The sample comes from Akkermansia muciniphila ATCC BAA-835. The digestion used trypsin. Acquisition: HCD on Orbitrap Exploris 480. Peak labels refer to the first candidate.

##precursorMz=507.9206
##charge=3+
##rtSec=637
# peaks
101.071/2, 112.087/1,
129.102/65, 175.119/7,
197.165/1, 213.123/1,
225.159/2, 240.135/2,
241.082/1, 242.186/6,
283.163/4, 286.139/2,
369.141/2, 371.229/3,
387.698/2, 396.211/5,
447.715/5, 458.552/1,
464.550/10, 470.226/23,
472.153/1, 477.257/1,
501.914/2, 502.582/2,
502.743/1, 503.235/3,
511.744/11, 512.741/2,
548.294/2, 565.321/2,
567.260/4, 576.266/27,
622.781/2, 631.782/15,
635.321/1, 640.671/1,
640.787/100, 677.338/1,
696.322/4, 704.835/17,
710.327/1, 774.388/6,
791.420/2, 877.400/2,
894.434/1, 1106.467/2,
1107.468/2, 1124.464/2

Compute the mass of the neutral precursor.
In daltons, 1520.740, from (m/z − 1.00728) × 3.

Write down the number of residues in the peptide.
Residues: 12.

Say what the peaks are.
y1 +R (175.119); y4 +AYR (565.321); y4^2 (283.163); y6 +PE (791.420); y6^2 (396.211); y7^2 +C (447.715); y8^2 +Q (511.744); y9^2 +E (576.266); y10^2 +E (640.787); y11^2 +K (704.835); y11^3 (470.226); b2 +LK (242.186); b3 +E (371.229); y3-NH3 (477.257); y4-NH3 (548.294); y5-NH3 (677.338); y6-NH3 (774.388); y6-NH3^2 (387.698); y7-NH3 (877.400); y8-H2O^2 (502.743); y8-NH3^2 (503.235); y9-H2O^2 (567.260); y10-H2O^2 (631.782); y11-NH3^2 (696.322); b2-NH3 (225.159); p-H2O^3 (501.914); immonium Q (101.071); immonium R-NH3 (112.087)

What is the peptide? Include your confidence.
LKEEQCPEAYRR (secure, 99%)